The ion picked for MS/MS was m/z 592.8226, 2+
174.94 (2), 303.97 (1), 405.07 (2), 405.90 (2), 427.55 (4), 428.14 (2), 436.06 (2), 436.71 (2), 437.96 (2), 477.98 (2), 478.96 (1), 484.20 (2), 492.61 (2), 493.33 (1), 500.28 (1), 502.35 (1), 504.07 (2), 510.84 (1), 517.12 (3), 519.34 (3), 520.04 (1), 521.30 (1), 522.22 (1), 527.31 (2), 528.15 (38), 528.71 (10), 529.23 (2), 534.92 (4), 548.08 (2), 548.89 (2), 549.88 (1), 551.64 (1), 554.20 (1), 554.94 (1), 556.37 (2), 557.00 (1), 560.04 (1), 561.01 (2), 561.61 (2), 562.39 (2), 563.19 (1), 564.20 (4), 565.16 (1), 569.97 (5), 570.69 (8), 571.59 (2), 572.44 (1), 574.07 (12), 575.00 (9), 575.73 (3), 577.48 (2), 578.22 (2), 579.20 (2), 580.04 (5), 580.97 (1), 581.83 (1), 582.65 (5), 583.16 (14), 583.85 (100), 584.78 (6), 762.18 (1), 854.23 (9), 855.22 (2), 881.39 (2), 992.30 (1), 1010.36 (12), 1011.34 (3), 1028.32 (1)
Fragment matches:
- prec-18^2, 583.85
- y9^2, 528.15
- b9, 1010.36
- y7-17, 854.23
- b9 isotope, 1011.34
- y9-18^2, 519.34
- y1, 174.94
- y4, 504.07
- y7-17 isotope, 855.22
First choice: EALPNRVTER
How sure: 99%
Runners-up: -
Modified residues: none | Chemical formula: C49H85N17O17 | Calculated mass: 1183.6309 Da | Precursor mass error: -0.2 ppm | Matched intensity: 52% | Bonds covered: 3 of 9 | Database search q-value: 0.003 | Order taken from the database: A2-R6, V7-E9

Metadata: The sample was obtained from Homo sapiens. Cleavage enzyme: trypsin. Instrument = LTQ Orbitrap Velos. Fragment m/z values are accurate only to about 0.5.